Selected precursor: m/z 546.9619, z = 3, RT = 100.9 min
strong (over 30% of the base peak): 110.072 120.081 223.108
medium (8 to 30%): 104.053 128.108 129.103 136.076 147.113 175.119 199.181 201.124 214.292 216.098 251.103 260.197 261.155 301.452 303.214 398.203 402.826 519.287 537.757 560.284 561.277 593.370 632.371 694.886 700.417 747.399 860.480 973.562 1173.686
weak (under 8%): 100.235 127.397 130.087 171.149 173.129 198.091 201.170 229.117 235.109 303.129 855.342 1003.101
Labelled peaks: [(147.113, "y1 +K"), (303.214, "y2 +R"), (519.287, "y4 +TD"), (632.371, "y5 +L"), (747.399, "y6 +D"), (860.480, "y7 +L"), (973.562, "y8 +L"), (1173.686, "y10 +SI"), (694.886, "y12^2 +SQ"), (251.103, "b2 +SY"), (129.103, "y1-H2O"), (130.087, "y1-NH3"), (223.108, "a2"), (173.129, "int SI-CO"), (201.124, "int SI"), (216.098, "int SQ"), (229.117, "int LD"), (303.129, "int SQS"), (136.076, "immonium Y")]
Matches:
- SYSQSILLDLTDRK: 0.99
Molecular formula: C71H119N19O25
Monoisotopic mass: 1637.8625 Da
Matched intensity: 56%
Cleavages seen: 9 of 13
Neutral mass: 1637.864 Da
Order not fixed by the main ion series: S1-Y2, S3-Q4, S5-I6, T11-D12

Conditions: The sample is from Sus scrofa domesticus. Peptides were generated by digestion with trypsin. Peptides were fragmented with HCD and the spectra were recorded on Q Exactive HF.